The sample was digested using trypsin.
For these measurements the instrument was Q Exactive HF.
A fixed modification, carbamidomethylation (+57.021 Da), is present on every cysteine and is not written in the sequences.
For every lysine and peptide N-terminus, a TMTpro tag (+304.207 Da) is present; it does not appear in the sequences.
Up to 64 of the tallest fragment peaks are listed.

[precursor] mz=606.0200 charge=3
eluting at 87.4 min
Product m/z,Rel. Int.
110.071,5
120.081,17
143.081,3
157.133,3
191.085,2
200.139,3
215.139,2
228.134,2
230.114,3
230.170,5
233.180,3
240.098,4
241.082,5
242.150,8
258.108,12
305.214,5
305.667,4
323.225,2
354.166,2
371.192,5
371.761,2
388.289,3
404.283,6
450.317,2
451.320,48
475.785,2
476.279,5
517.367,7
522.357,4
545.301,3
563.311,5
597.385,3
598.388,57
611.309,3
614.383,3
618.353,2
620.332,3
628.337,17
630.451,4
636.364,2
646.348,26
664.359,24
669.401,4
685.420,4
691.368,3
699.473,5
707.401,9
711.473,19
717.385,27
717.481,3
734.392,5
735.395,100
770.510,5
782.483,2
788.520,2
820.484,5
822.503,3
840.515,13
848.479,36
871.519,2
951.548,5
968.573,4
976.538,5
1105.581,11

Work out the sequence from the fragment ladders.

The precursor appears at m/z 606.0200 with charge 3+; its neutral mass is 1815.038 Da.

y ladder from the C-terminus, baseline water + proton = 19.018:
y1 451.320: +432.302 = K(+304.21)
y2 598.388: +147.068 = F
y3 711.473: +113.085 = L/I
y4 840.515: +129.042 = E
y5 968.573: +128.058 = Q
From the final y ion to the whole peptide (MH+): 847.47 = an unread stretch

From the N-terminus, the b series, with one proton (1.007) as its origin:
b2 476.279: +475.272 = a gap that could be G + N, after taking off the terminal +304.21
b3 563.311: +87.032 = S
b4 664.359: +101.048 = T
b5 735.395: +71.036 = A
b6 848.479: +113.084 = L/I
b7 976.538: +128.059 = Q
b8 1105.581: +129.043 = E
Remainder from the last b ion to MH+ minus water: 692.45 = an unread stretch

That gives (475.272 Da)STALQELFK; these steps do not settle the rest. L stands for leucine or isoleucine, which have the same mass.

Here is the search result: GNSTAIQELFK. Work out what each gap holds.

475.272 = (+304.21)-GN (calculated 475.272)
The peptide's calculated mass is 1815.039 Da.

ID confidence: 99%
Peak assignments:
120.081 → imm(F)
230.114 → internal QE-CO
240.098 → internal QE-H2O
242.150 → internal IQ
258.108 → internal QE
305.214 → intact tag
371.192 → internal IQE
451.320 → y1
475.785 → y5-H2O++
476.279 → b2
545.301 → b3-H2O
563.311 → b3
598.388 → y2
636.364 → a4
646.348 → b4-H2O
664.359 → b4
707.401 → a5
711.473 → y3
717.385 → b5-H2O
735.395 → b5
820.484 → a6
822.503 → y4-H2O
840.515 → y4
848.479 → b6
951.548 → y5-NH3
968.573 → y5
976.538 → b7
1105.581 → b8